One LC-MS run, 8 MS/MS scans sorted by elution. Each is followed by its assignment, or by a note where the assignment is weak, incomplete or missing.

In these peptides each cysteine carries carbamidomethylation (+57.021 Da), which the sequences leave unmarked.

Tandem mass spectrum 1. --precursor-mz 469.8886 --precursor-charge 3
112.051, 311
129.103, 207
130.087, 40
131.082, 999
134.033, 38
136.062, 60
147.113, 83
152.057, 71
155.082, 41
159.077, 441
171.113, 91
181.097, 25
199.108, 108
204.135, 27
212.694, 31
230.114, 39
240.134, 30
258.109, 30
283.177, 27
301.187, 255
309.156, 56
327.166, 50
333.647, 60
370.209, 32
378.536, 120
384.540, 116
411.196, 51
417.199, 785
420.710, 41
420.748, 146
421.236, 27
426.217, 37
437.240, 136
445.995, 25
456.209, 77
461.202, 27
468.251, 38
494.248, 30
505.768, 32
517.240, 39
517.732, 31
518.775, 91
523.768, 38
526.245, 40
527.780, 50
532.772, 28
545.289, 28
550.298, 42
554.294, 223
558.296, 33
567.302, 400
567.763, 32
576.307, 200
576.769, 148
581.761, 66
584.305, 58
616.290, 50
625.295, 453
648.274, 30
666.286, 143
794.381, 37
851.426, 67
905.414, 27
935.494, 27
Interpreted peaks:
- 147.11: y1 +K
- 204.14: y2 +G
- 301.19: y3 +P
- 666.29: y6 +PTS[+79.9663]
- 333.65: y6++
- 794.38: y7 +K
- 526.25: y9++ +QE
- 576.77: y10++ +T
- 625.30: y11++ +P
- 417.20: y11+++
- 159.08: b2 +SA
- 129.10: y1-H2O
- 130.09: y1-NH3
- 283.18: y3-H2O
- 370.21: y4-H3PO4
- 648.27: y6-H2O
- 905.41: y8-H2O
- 517.24: y9-H2O++
- 517.73: y9-NH3++
- 527.78: y10-H3PO4++
- 567.76: y10-H2O++
- 576.31: y11-H3PO4++
- 616.29: y11-H2O++
- 131.08: a2
- 155.08: int(PG)
- 171.11: int(PT-CO)
- 181.10: int(PT-H2O)
- 199.11: int(PT)
- 230.11: int(TQ)
- 258.11: int(QE)
- 309.16: int(PTQ-H2O)
- 327.17: int(PTQ)
- 456.21: int(PTQE)
- 584.31: int(PTQEK)
Leading candidate: SAPTQEKPTS[+79.9663]PGK (prob. 95%)
Mods: phosphorylation on S10
Monoisotopic mass: 1406.6443 Da

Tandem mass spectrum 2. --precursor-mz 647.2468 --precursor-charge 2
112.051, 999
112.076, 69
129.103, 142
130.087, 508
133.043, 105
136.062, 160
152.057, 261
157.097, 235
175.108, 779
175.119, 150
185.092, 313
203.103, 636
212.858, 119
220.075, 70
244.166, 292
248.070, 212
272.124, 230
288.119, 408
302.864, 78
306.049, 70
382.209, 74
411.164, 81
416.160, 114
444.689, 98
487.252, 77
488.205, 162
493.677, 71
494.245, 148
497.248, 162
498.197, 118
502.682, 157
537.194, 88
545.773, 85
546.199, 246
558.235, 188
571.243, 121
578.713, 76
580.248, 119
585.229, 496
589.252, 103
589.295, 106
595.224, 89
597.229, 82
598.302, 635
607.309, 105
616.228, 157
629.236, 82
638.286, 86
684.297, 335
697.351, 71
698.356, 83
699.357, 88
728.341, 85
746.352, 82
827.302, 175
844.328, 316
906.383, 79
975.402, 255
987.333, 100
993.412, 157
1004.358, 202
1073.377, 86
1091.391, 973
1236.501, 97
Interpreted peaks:
- 244.17: y2 +PK
- 411.16: y3 +S[+79.9663]
- 498.20: y4 +S
- 585.23: y5 +S
- 684.30: y6 +V
- 844.33: y7 +C
- 1004.36: y8 +C
- 502.68: y8++
- 1091.39: y9 +S
- 546.20: y9++
- 203.10: b2 +TT
- 129.10: y1-H2O
- 130.09: y1-NH3
- 487.25: y5-H3PO4
- 746.35: y7-H3PO4
- 827.30: y7-NH3
- 906.38: y8-H3PO4
- 987.33: y8-NH3
- 493.68: y8-H2O++
- 993.41: y9-H3PO4
- 1073.38: y9-H2O
- 537.19: y9-H2O++
- 185.09: b2-H2O
- 272.12: b3-H2O
- 175.11: a2
- 220.08: int(SC-CO)
- 248.07: int(SC)
- 133.04: imm(C(cam))
Leading candidate: TTSCCVSSS[+79.9663]PK (prob. 98%)
Mods: phosphorylation on S9
Monoisotopic mass: 1292.4778 Da

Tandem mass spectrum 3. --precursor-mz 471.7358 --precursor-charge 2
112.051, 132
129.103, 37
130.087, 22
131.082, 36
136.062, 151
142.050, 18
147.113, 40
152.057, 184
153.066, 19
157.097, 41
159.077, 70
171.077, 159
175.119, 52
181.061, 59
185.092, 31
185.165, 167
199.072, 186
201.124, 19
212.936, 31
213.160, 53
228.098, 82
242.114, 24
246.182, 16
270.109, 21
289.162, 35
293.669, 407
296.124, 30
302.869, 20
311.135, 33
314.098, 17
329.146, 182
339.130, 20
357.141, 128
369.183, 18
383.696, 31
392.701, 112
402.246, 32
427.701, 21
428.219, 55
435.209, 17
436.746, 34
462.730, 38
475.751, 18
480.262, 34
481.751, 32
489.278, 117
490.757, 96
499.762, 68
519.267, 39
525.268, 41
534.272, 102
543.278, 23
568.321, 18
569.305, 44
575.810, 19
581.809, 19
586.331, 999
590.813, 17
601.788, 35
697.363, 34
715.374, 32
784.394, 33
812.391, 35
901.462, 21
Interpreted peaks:
- 175.12: y1 +R
- 289.16: y2 +N
- 402.25: y3 +L
- 489.28: y4 +S
- 586.33: y5 +P
- 293.67: y5++
- 715.37: y6 +E
- 784.39: y7 +S[-18.0106]
- 392.70: y7++
- 428.22: y8++ +A
- 159.08: b2 +SA
- 228.10: b3 +S[-18.0106]
- 357.14: b4 +E
- 568.32: y5-H2O
- 569.31: y5-NH3
- 697.36: y6-H2O
- 383.70: y7-H2O++
- 339.13: b4-H2O
- 131.08: a2
- 329.15: a4
- 462.73: precursor-H2O++
- 157.10: int(PS-CO)
- 171.08: int(S[-18.0106]E-CO)
- 181.06: int(S[-18.0106]E-H2O)
- 185.09: int(PS)
- 199.07: int(S[-18.0106]E)
- 201.12: int(SL)
- 270.11: int(AS[-18.0106]E)
- 296.12: int(S[-18.0106]EP)
Leading candidate: SAS[-18.0106]EPSLNR (prob. 90%)
Mods: dehydration on S3
Monoisotopic mass: 941.4567 Da

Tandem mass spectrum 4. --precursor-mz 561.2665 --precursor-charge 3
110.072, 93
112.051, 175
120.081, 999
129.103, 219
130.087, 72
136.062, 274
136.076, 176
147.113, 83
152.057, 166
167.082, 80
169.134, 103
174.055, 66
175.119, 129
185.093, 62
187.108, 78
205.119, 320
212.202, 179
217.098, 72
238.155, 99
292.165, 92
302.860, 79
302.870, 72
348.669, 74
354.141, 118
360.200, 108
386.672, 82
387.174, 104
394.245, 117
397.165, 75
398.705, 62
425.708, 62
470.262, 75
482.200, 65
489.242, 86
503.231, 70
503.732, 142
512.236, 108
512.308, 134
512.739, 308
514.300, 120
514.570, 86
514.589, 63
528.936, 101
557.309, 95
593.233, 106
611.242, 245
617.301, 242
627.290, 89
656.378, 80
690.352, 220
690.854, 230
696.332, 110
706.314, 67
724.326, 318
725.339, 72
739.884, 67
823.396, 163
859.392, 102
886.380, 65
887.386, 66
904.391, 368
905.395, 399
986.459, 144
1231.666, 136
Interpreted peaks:
- 205.12: y2 +VS
- 696.33: y6
- 348.67: y6++
- 859.39: y7 +Y
- 489.24: y13+++
- 354.14: b3 +TDH
- 482.20: b5 +GA
- 611.24: b6 +E
- 724.33: b7 +I
- 823.40: b8 +V
- 986.46: b9 +Y
- 187.11: y2-H2O
- 470.26: y5-H3PO4
- 593.23: b6-H2O
- 706.31: b7-H2O
- 690.35: b13-H3PO4++
- 739.88: b14-H3PO4++
- 110.07: imm(H)
- 136.08: imm(Y)
- 690.85: b13-H3PO4++ isotope
Leading candidate: TDHGAEIVYKS[+79.9663]PVVS (prob. 99%)
Mods: phosphorylation on S11
Monoisotopic mass: 1680.7760 Da

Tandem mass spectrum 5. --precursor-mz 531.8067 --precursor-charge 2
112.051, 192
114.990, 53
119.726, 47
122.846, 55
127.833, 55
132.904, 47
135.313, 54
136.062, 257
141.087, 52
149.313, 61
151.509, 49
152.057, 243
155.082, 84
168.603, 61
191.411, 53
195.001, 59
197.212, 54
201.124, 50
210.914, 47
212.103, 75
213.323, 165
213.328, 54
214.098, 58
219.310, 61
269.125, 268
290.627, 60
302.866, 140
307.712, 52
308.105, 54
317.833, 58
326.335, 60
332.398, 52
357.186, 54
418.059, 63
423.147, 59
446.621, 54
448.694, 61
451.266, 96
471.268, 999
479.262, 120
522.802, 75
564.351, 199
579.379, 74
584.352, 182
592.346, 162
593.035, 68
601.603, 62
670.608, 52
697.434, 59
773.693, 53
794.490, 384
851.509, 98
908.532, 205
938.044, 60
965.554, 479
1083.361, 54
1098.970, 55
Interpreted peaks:
- 471.27: y5
- 584.35: y6 +L
- 697.43: y7 +L
- 794.49: y8 +P
- 851.51: y9 +G
- 908.53: y10 +G
- 965.55: y11 +G
- 155.08: b2 +PG
- 212.10: b3 +G
- 269.13: b4 +G
- 479.26: b6 +PL
- 592.35: b7 +L
- 357.19: y4-NH3
- 451.27: a6
- 564.35: a7
- 522.80: precursor-H2O++
Leading candidate: PGGGPLLPAAGR (prob. 99%)
Mods: none
Monoisotopic mass: 1061.5982 Da

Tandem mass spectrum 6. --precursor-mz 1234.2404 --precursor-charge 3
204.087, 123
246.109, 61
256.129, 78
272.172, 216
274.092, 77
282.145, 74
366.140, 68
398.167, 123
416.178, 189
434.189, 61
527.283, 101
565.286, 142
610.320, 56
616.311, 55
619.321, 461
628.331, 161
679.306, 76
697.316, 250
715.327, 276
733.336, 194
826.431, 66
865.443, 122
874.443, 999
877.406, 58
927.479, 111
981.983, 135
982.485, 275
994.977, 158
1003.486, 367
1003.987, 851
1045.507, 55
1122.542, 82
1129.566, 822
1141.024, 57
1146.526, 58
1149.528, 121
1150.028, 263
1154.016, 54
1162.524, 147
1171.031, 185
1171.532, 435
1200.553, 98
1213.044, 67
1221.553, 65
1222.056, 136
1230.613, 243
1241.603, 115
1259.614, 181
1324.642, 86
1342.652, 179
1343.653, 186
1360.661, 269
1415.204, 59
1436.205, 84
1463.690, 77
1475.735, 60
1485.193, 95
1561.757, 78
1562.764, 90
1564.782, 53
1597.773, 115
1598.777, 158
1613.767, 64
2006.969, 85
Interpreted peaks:
- 272.17: y2 +PR
- 619.32: y5 +PSY
- 874.44: y8 +PGT
- 1129.57: y11 +PGT
- 565.29: y11++
- 1230.61: y12 +T
- 246.11: b3 +SGT
- 434.19: b5 +ST
- 733.34: b8 +PTT
- 1146.53: b13
- 1259.61: b14 +I
- 1360.66: b15 +T
- 416.18: b5-H2O
- 715.33: b8-H2O
- 1241.60: b14-H2O
- 1342.65: b15-H2O
- 1597.77: b18-H3PO4
- 256.13: int(TPG)
- 282.15: int(PPS)
- 527.28: int(PGSTAI)
- 1343.65: b15-H2O isotope
- 1598.78: b18-H3PO4 isotope
Leading candidate: SGTSTPTTPGSTAITPGT[+79.9663]PPSYSSRTPGTPGTPSYPR selected as M+1 (prob. 30%) / SGTSTPTTPGSTAITPGTPPS[+79.9663]YSSRTPGTPGTPSYPR selected as M+1 (prob. 20%) / SGTSTPTTPGSTAITPGTPPSYS[+79.9663]SRTPGTPGTPSYPR selected as M+1 (prob. 20%) / SGTSTPTTPGSTAITPGTPPSYSS[+79.9663]RTPGTPGTPSYPR selected as M+1 (prob. 15%)

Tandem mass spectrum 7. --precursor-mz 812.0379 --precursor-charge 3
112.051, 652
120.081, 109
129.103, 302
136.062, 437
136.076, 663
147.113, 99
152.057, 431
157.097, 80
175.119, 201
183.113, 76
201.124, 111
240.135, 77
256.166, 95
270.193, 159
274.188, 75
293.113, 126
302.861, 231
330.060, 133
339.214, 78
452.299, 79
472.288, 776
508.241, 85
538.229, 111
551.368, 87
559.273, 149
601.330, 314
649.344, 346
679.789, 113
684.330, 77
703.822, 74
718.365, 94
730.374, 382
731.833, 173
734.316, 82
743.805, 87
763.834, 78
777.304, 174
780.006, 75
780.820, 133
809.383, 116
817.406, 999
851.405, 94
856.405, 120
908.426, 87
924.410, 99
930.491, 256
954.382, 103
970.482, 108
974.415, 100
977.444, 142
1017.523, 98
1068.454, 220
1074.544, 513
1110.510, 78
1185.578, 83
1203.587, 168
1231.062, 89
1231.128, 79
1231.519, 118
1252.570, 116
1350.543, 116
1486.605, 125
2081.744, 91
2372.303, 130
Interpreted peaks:
- 175.12: y1 +R
- 472.29: y4 +PSI
- 601.33: y5 +E
- 730.37: y6 +E
- 817.41: y7 +S
- 930.49: y8 +L
- 1017.52: y9 +S
- 1074.54: y10 +G
- 1203.59: y11 +E
- 270.19: b2 +RL
- 649.34: b5 +S[+79.9663]LV
- 851.41: b7 +SN[+0.9840]
- 908.43: b8 +G
- 1068.45: b9 +C
- 1231.52: b10 +Y
- 1185.58: y11-H2O
- 339.21: b3-H3PO4
- 452.30: b4-H3PO4
- 551.37: b5-H3PO4
- 718.37: b6-H2O
- 970.48: b9-H3PO4
- 1486.61: b13-H2O
- 703.82: b13-H3PO4++
- 743.81: b13-H2O++
- 183.11: int(SL-H2O)
- 201.12: int(SL)
- 293.11: int(YE)
- 136.08: imm(Y)
Leading candidate: RLS[+79.9663]LVSN[+0.9840]GCYEGSLSEEPSIR (prob. 90%)
Mods: phosphorylation on S3 and deamidation on N7
Monoisotopic mass: 2433.0883 Da

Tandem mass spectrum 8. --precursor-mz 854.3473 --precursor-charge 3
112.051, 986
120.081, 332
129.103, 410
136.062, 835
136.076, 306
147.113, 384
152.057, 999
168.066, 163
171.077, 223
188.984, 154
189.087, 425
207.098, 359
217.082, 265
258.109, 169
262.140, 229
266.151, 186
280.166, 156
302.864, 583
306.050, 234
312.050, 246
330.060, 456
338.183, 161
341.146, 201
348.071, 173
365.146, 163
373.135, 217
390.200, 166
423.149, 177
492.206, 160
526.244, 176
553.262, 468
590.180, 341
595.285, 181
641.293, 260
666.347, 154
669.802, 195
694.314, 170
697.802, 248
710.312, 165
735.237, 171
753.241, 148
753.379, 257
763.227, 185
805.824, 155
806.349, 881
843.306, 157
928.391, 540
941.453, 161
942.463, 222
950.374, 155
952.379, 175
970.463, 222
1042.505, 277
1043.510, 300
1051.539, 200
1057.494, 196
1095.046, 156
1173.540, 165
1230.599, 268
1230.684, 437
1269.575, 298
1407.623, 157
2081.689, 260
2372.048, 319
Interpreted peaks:
- 147.11: y1 +K
- 262.14: y2 +D
- 390.20: y3 +Q
- 553.26: y4 +Y
- 666.35: y5 +L
- 753.38: y6 +S
- 941.45: y8 +ST
- 1042.51: y9 +T
- 129.10: y1-H2O
- 694.31: b7-H3PO4
- 136.08: imm(Y)
- 942.46: y8 isotope
- 1043.51: y9 isotope
Leading candidate: QGS[+79.9663]PDQVS[+79.9663]PVSEM[+15.9949]TSTSLYQDK selected as M+1 (prob. 75%) / QGS[+79.9663]PDQVSPVS[+79.9663]EM[+15.9949]TSTSLYQDK selected as M+1 (prob. 10%)

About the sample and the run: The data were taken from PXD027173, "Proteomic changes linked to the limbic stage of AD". The material is from Homo sapiens. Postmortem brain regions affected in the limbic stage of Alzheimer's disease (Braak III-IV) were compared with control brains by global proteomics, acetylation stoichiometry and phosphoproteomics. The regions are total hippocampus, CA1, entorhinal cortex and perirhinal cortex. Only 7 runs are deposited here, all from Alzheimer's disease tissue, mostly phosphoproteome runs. Recorded for this sample: material: brain tissue, entorhinal cortex; clinical group: Alzheimer's disease (Braak stage III-IV); extract: Fe(III)-IMAC phosphopeptide enrichment. Protease used: trypsin. The peptide ions were fragmented by HCD; the mass spectrometer was Q Exactive HF.